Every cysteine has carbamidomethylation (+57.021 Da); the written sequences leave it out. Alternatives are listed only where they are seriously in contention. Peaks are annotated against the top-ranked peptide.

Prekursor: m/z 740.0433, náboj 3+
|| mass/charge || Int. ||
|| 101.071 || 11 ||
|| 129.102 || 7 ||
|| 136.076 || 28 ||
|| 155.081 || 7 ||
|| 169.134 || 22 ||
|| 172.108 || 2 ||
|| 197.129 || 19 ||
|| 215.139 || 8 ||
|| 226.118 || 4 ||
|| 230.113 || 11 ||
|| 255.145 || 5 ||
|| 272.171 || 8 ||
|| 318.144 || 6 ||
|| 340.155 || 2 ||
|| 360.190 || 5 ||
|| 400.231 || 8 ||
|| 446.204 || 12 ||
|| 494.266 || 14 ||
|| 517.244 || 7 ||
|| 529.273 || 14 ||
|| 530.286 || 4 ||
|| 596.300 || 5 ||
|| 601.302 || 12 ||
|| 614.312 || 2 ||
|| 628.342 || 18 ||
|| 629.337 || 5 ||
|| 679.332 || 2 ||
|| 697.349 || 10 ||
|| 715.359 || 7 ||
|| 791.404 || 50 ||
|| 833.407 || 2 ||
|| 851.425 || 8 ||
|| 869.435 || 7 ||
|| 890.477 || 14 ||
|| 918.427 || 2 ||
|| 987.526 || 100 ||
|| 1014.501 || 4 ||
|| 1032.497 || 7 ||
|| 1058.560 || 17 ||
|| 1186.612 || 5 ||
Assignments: y2 (272.17), y3 (400.23), y4 (529.27), y5 (628.34), y6 (791.40), y7 (890.48), y8 (987.53), y8^2 (494.27), y9 (1058.56), y10 (1186.61), b5 (614.31), b6 (715.36), b8 (869.44), b9 (1032.50), y2-17 (255.15), b5-18 (596.30), b6-18 (697.35), b8-18 (851.43), a2 (215.14), PG internal (155.08), PV-28 internal (169.13), PV internal (197.13), QP internal (226.12), QT internal (230.11), PGY internal (318.14), PVY internal (360.19), PGYQ internal (446.20), imm Q (101.07), imm Y (136.08)
Best candidate: ELDKQTPGYQAPVYVEQPR
Probability: 0.99
Next best: none
Elemental formula: C99H152N26O32; Monoisotopic mass: 2217.1066 Da; Precursor mass error: +0.7 ppm; Matched intensity: 90%; From protein: DNA/RNA-binding protein Alba-like domain-containing protein (SHCRBa_119_J13_F_480, A0A059Q012); Measured neutral mass: 2217.108 Da; Order not fixed by the main ion series: E1-Q5, P7-G8, P18-R19

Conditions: For digestion, trypsin was used. Spectra from Q Exactive.